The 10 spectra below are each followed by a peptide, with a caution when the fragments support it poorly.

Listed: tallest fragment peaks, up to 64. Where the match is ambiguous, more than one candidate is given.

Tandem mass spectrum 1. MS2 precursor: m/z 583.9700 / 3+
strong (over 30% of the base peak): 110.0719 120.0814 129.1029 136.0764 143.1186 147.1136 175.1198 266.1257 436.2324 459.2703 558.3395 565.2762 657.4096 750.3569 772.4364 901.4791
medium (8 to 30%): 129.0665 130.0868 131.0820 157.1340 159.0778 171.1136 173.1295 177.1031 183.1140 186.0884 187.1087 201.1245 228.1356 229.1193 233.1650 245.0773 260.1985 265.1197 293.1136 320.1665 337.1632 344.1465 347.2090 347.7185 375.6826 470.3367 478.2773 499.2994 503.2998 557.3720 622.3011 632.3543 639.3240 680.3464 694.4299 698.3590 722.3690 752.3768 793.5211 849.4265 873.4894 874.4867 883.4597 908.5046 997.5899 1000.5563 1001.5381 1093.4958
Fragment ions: 110.07 imm H | 143.12 int. AV-CO | 171.11 int. AV | 175.12 y1 | 186.09 int. GQ | 201.12 int. VE-CO | 228.14 int. QV | 229.12 int. VE | 245.08 int. ED | 266.13 b2 | 337.16 b3 | 344.15 int. VED | 375.68 b7++ | 436.23 b4 | 459.27 y4 | 558.34 y5 | 565.28 b5 | 622.30 b6 | 657.41 y6 | 750.36 b7 | 772.44 y7 | 849.43 b8 | 901.48 y8 | 1000.56 y9 | 1093.50 b10
Rank 1: AH[Carbamidomethyl]AVEGQVEDVVGNLR [0.80]; else [Carbamidomethyl]-AHAVEGQVEDVVGNLR [0.10]
These differ only in where the modification sits.

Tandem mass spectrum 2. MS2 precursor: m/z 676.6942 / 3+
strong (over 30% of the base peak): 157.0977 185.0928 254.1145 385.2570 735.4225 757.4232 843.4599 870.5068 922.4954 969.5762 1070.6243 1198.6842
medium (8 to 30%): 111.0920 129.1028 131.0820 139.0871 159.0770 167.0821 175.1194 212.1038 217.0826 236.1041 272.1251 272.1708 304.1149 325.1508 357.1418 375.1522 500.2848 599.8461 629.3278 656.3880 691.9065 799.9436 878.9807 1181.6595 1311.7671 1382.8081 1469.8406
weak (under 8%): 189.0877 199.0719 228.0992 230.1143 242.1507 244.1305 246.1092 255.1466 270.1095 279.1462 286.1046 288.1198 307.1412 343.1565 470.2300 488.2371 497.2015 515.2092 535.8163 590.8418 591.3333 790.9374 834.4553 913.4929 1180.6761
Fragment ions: 131.08 int. AS-CO | 157.10 a2 | 159.08 int. AS | 167.08 b2-H2O | 175.12 y1 | 185.09 b2 | 189.09 int. SE-CO | 199.07 int. SE-H2O | 212.10 int. QT-H2O | 217.08 int. SE | 228.10 int. SAS-H2O | 230.11 int. QT | 242.15 int. LQ | 244.13 a3 | 246.11 int. SAS | 254.11 b3-H2O | 255.15 y2-NH3 | 270.11 int. ASE-H2O | 272.13 b3 | 272.17 y2 | 286.10 int. SES-H2O | 288.12 int. ASE | 304.11 int. SES | 325.15 b4-H2O | 375.15 int. SASE | 385.26 y3 | 500.28 y4 | 535.82 y9++ | 590.84 y10-H2O++ | 591.33 y10-NH3++ | 599.85 y10++ | 629.33 y5 | 656.39 y11++ | 691.91 y12++ | 735.42 y13++ | 757.42 y6 | 790.94 y14-H2O++ | 799.94 y14++ | 834.46 y15-H2O++ | 843.46 y15++ | 870.51 y7 | 878.98 y16++ | 913.49 y17-H2O++ | 922.50 y17++ | 969.58 y8 | 1070.62 y9 | 1180.68 y10-H2O | 1181.66 y10-NH3 | 1198.68 y10 | 1311.77 y11 | 1382.81 y12 | 1469.84 y13
Rank 1: [Acetyl]-AASASESALQTVIKEDLPR [0.85]; else another sequence or form [0.15]
Mods: acetylation on the N-terminus
Molecular formula: C86H146N24O32
Explained intensity: 91%
Bond coverage: 17 of 18
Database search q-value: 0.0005

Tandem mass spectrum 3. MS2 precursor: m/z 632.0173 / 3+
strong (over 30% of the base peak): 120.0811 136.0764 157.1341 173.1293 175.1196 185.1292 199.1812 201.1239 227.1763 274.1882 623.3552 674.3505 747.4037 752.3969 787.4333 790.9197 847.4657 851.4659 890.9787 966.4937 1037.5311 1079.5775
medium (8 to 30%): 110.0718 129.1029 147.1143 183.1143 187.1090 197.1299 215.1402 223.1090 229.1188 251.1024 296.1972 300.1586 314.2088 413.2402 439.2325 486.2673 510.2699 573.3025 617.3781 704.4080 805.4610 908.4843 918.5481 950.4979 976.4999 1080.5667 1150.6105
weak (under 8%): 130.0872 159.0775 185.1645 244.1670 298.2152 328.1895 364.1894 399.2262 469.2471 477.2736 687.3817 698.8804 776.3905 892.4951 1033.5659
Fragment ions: 173.13 a2 | 175.12 y1 | 183.11 b2-H2O | 201.12 b2 | 296.20 b3-H2O | 314.21 b3 | 328.19 int. VLD | 617.38 y5 | 687.38 y6-NH3 | 698.88 y12++ | 704.41 y6 | 747.40 y13++ | 790.92 y14++ | 805.46 y7 | 847.47 y15++ | 851.47 b16-H2O++ | 890.98 y16++ | 918.55 y8 | 976.50 b9 | 1033.57 y9
Rank 1: LSLSPEVLDLTSNSLKR + a sodium ion in place of a proton (+21.982 Da) (site open) [0.90]

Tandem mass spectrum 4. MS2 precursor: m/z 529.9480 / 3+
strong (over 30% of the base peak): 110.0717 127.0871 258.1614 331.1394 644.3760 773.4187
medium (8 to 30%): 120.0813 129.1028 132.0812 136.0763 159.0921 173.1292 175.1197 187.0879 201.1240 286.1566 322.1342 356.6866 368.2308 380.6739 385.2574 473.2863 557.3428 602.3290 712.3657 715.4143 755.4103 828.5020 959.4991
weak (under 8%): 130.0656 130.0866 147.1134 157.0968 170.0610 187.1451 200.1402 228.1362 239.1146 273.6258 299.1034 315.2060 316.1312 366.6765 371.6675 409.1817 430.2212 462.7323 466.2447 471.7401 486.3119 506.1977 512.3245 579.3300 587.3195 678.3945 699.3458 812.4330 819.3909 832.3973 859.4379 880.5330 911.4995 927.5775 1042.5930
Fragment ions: 110.07 imm H | 175.12 y1 | 273.63 b5++ | 322.13 b6-H2O++ | 331.14 b6++ | 371.67 b7-H2O++ | 380.67 b7++ | 409.18 b4 | 473.29 y5 | 602.33 y6 | 715.41 y7 | 828.50 y8 | 1042.59 y10
Rank 1: HP[Oxidation]SAHDVILEGAGLR [0.40]; else H[Oxidation]PSAHDVILEGAGLR [0.20]; else HPSAH[Oxidation]DVILEGAGLR [0.10]; else another sequence or form [0.30]
These differ only in where the modification sits.

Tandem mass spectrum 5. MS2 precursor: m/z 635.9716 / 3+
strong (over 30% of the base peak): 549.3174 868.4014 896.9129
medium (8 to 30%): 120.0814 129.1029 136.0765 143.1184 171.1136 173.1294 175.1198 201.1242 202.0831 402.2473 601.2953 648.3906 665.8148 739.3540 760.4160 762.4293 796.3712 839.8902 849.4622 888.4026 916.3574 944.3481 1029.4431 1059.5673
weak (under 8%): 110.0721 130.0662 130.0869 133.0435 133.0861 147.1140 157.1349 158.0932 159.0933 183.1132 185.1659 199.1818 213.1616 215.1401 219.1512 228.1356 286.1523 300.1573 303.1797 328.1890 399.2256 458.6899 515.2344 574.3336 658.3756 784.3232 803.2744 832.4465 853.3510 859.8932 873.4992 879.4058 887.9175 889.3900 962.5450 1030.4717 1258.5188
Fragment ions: 120.08 imm F | 133.04 imm C(cam) | 143.12 a2 | 158.09 y1-NH3 | 171.11 b2 | 173.13 int. IS-CO | 175.12 y1 | 183.11 int. IS-H2O | 201.12 int. IS | 202.08 int. SN | 228.14 b3 | 286.15 y2-NH3 | 303.18 y2 | 402.25 y3 | 549.32 y4 | 648.39 y5 | 665.81 y11++ | 739.35 y12++ | 762.43 y6 | 784.32 b8 | 796.37 y13++ | 839.89 y14++ | 849.46 y7 | 859.89 y15-NH3++ | 868.40 y15++ | 888.40 y16-NH3++ | 896.91 y16++ | 944.35 b9 | 962.55 y8 | 1258.52 b12
Rank 1: LGGSNFEGC[Carbamidomethyl]ISNVFVQR + a sodium ion in place of a proton (+21.982 Da) (site open) [0.90]

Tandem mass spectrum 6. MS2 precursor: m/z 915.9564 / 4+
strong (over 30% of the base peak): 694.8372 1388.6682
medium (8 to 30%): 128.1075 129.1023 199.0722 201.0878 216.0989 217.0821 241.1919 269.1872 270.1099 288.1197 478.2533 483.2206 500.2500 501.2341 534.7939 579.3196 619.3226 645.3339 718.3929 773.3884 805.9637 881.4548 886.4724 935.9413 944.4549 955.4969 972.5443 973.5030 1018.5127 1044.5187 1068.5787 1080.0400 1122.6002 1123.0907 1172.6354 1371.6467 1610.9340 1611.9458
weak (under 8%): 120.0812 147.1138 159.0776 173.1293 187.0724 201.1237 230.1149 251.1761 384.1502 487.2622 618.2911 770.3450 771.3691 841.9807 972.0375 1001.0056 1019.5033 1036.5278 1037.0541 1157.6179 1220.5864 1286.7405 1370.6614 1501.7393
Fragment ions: 120.08 imm F | 128.11 a1 | 129.10 y1-H2O | 147.11 y1 | 159.08 int. AS | 173.13 int. LS-CO | 199.07 int. ES-H2O | 201.09 int. AE | 201.12 int. LS | 216.10 int. NT | 217.08 int. ES | 230.11 int. TQ | 241.19 a2 | 251.18 b2-H2O | 269.19 b2 | 270.11 int. AES-H2O | 288.12 int. AES | 619.32 y6 | 645.33 b5 | 694.84 y13++ | 718.39 y7 | 773.39 b6 | 881.45 y8 | 886.47 b7 | 935.94 y18-NH3++ | 944.45 y18++ | 955.50 b8-H2O | 973.50 b8 | 1001.01 y19++ | 1018.51 y9 | 1044.52 y20++ | 1068.58 b9-H2O | 1080.04 y21++ | 1157.62 b10 | 1220.59 y11 | 1370.66 y13-H2O | 1371.65 y13-NH3 | 1388.67 y13 | 1501.74 y14
Rank 1: [Acetyl]-LITQM[Oxidation]QLSLAESEASLGNTNIPASDHYVGPNGFK [0.85]; else another sequence or form [0.15]
Mods: acetylation on the N-terminus and oxidation on M5
Molecular formula: C159H250N42O55S
Explained intensity: 70%
Bond coverage: 18 of 33
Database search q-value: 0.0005

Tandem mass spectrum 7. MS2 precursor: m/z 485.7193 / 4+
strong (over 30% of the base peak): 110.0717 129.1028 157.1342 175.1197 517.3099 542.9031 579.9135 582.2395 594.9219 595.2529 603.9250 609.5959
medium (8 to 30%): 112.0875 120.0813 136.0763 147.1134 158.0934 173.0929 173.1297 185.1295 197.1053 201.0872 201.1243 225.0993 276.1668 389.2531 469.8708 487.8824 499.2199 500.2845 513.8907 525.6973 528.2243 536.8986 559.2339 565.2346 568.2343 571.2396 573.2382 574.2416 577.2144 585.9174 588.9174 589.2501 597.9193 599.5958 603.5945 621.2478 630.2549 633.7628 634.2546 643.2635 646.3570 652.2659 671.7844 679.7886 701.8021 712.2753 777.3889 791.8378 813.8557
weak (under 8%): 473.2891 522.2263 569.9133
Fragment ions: 110.07 imm H | 112.09 imm R-NH3 | 157.13 a2 | 158.09 y1-NH3 | 173.09 int. AE-CO | 175.12 y1 | 185.13 b2 | 197.11 int. SH-CO | 201.09 int. AE | 225.10 int. SH | 276.17 y2 | 389.25 y3 | 500.28 y4-NH3 | 513.89 y13+++ | 517.31 y4 | 542.90 y14+++ | 573.24 b11-H2O++ | 582.24 b11++ | 585.92 y15+++ | 609.60 y16+++ | 643.26 y11-H2O++ | 646.36 y5 | 652.27 y11++ | 701.80 y12++ | 712.28 b13++ | 777.39 y6 | 813.86 y14++
Rank 1: LAESHVESASNMEQLTR, carrying a calcium ion in place of two protons (+37.947 Da) at an undetermined site [0.90]

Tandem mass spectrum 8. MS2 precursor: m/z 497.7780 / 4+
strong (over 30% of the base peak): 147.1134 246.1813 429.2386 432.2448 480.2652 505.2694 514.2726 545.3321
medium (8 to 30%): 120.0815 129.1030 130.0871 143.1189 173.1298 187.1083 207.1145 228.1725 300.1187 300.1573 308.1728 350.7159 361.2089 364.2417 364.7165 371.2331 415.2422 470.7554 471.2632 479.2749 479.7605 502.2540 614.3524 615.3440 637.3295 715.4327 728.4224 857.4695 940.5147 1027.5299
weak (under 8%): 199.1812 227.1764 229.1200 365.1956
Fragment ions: 129.10 y1-H2O | 130.09 y1-NH3 | 147.11 y1 | 199.18 int. LL-CO | 227.18 int. LL | 228.17 y2-H2O | 229.12 int. ID | 246.18 y2 | 300.16 int. LAD | 308.17 b5++ | 361.21 y3 | 364.72 b6++ | 365.20 b3 | 429.24 b7++ | 432.24 y4 | 470.76 b8-H2O++ | 479.76 b8++ | 502.25 b4 | 514.27 b9-H2O++ | 545.33 y5 | 615.34 b5 | 637.33 b11++ | 715.43 y7 | 728.42 b6 | 857.47 b7 | 940.51 b8-H2O | 1027.53 b9-H2O
Rank 1: GH[Carbamidomethyl]LHLLETSIDGILADVK [0.50]; else [Carbamidomethyl]-GHLHLLETSIDGILADVK [0.15]; else GHLH[Carbamidomethyl]LLETSIDGILADVK [0.05]; else another sequence or form [0.30]
These differ only in where the modification sits.

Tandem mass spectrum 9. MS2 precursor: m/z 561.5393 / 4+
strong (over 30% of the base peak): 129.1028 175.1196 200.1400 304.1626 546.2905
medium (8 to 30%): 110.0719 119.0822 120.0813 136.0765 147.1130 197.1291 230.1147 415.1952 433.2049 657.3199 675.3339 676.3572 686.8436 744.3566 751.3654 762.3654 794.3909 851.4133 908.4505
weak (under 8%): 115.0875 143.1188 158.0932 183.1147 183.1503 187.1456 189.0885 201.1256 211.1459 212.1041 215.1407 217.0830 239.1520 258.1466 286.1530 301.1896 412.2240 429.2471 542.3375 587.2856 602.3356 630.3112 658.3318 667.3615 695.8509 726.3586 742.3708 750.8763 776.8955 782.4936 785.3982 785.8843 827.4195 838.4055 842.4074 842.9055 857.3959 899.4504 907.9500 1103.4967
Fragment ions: 158.09 y1-NH3 | 175.12 y1 | 183.11 b2-NH3 | 200.14 b2 | 212.10 int. TQ-H2O | 230.11 int. TQ | 286.15 y2-H2O | 301.19 b3 | 304.16 y2 | 412.22 b4-NH3 | 415.20 y3-H2O | 429.25 b4 | 433.20 y3 | 542.34 b5 | 546.29 y4 | 657.32 y5-H2O | 675.33 y5 | 676.36 b12-NH3++ | 686.84 y11++ | 742.37 y12-NH3++ | 744.36 y6 | 750.88 y12++ | 785.88 y13-NH3++ | 794.39 y13++ | 842.41 y14-H2O++ | 842.91 y14-NH3++ | 851.41 y14++ | 857.40 y7-H2O | 899.45 y15-NH3++ | 907.95 y15++ | 908.45 y15++ isotope | 1103.50 y9
Rank 1: AKTQINSQLRPMMS[Dehydrated]ELEER [0.60]; else AKTQINS[Dehydrated]QLRPMMSELEER [0.05]; else AKTQINSQLRPMMSE[Dehydrated]LEER [0.05]; else another sequence or form [0.30]
These differ only in where the modification sits.

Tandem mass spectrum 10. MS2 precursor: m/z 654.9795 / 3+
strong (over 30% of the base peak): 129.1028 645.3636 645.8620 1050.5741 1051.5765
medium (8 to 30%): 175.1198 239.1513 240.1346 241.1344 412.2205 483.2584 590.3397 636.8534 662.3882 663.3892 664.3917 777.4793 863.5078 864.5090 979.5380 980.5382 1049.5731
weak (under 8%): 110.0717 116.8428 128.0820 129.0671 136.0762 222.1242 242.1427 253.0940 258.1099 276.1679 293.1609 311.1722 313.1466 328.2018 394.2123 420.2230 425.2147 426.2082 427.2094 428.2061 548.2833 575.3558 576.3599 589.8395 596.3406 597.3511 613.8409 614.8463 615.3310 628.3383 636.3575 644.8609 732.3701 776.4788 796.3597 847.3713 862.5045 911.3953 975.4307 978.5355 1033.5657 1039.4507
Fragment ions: 175.12 y1 | 313.15 b3 | 394.21 b4-H2O | 412.22 b4 | 420.22 y4 | 483.26 b5 | 548.28 y5 | 596.34 b6 | 732.37 y7-CH4SO | 796.36 y7 | 911.40 y8 | 1039.45 y9
Rank 1: [Delta:H(2)C(2)]-QGTVALQEAQDTM[Oxidation]QGTSR [0.40]; else another sequence or form [0.60]

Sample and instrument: organism=Homo sapiens. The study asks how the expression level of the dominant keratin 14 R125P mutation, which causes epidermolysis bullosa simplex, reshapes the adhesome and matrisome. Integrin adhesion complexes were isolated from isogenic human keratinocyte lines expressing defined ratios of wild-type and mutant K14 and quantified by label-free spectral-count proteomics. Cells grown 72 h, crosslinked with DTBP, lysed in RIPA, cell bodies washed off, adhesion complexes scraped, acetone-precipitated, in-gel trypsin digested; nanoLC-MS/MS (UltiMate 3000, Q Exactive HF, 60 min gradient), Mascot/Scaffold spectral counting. Enzyme used for proteolysis: trypsin. Measured on Q Exactive HF.